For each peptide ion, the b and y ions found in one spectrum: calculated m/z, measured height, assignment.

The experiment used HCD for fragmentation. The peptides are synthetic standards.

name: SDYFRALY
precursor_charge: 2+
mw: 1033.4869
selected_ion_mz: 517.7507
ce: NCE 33
mzs: [182.081, 203.066, 295.165, 335.153, 366.130, 416.721, 522.303, 669.372, 740.336, 832.435, 853.420, 947.462]
intensities: [440, 300, 50, 20, 40, 20, 230, 790, 310, 1000, 250, 150]
ion: ["y1", "b2", "y2", "b5^2", "b3", "y6^2", "y4", "y5", "b6", "y6", "b7", "y7"]

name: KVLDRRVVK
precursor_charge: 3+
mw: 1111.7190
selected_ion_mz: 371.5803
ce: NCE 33
mzs: [147.113, 329.230, 386.743, 434.280, 443.285, 483.814, 492.819]
intensities: [70, 300, 30, 70, 300, 150, 1000]
ion: ["y1", "y5^2", "y6^2", "b7^2", "y7^2", "b8^2", "y8^2"]

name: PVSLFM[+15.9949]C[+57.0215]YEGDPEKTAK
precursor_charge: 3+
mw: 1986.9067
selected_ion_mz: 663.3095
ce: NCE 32
mzs: [147.113, 197.128, 218.150, 284.160, 319.198, 337.198, 394.711, 397.245, 423.222, 447.293, 544.313, 569.275, 576.335, 649.290, 673.388, 691.348, 722.808, 788.415, 796.342, 845.436, 851.379, 852.884, 896.400, 945.934, 974.479, 1137.542, 1297.573]
intensities: [160, 300, 100, 200, 180, 270, 10, 120, 40, 110, 180, 20, 20, 50, 1000, 140, 110, 80, 140, 430, 150, 50, 250, 90, 330, 140, 110]
ion: ["y1", "b2", "y2", "b3", "y3", "y6^2", "y7^2", "b4", "y8^2", "y4", "b5", "y10^2", "y5", "y11^2", "y6", "b6", "y12^2", "y7", "y13^2", "y8", "b7", "y14^2", "y15^2", "y16^2", "y9", "y10", "y11"]

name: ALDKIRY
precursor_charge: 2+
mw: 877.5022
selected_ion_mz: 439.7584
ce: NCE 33
mzs: [182.081, 185.128, 290.184, 300.155, 338.182, 347.698, 349.221, 404.240, 451.266, 579.361, 694.388, 807.472]
intensities: [60, 140, 70, 20, 90, 150, 30, 180, 240, 400, 1000, 80]
ion: ["y1", "b2", "y4^2", "b3", "y2", "y5^2", "b6^2", "y6^2", "y3", "y4", "y5", "y6"]

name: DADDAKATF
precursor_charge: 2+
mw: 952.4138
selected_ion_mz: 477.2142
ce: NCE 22
mzs: [166.086, 187.071, 267.134, 302.098, 338.171, 384.182, 394.675, 417.125, 419.701, 466.266, 488.162, 537.303, 616.257, 652.330, 687.294, 767.357, 788.342]
intensities: [500, 760, 110, 250, 20, 60, 50, 90, 60, 120, 70, 240, 20, 340, 100, 1000, 320]
ion: ["y1", "b2", "y2", "b3", "y3", "y7^2", "b8^2", "b4", "y8^2", "y4", "b5", "y5", "b6", "y6", "b7", "y7", "b8"]

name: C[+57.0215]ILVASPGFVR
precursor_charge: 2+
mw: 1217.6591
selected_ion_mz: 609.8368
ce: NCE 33
mzs: [175.119, 274.122, 387.206, 478.277, 486.274, 575.330, 662.362, 733.399, 832.468, 945.552, 1058.636]
intensities: [80, 860, 440, 10, 50, 230, 340, 920, 680, 1000, 10]
ion: ["y1", "b2", "b3", "y4", "b4", "y5", "y6", "y7", "y8", "y9", "y10"]

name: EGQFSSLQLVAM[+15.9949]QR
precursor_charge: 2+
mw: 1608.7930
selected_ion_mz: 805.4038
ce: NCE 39
mzs: [175.119, 187.071, 303.178, 315.130, 431.234, 450.213, 462.198, 521.250, 620.318, 733.403, 861.461, 974.545, 1061.577, 1148.609, 1295.678]
intensities: [971, 118, 529, 1000, 59, 323, 88, 824, 676, 500, 471, 177, 235, 235, 88]
ion: ["y1", "b2", "y2", "b3", "y7^2", "y3", "b4", "y4", "y5", "y6", "y7", "y8", "y9", "y10", "y11"]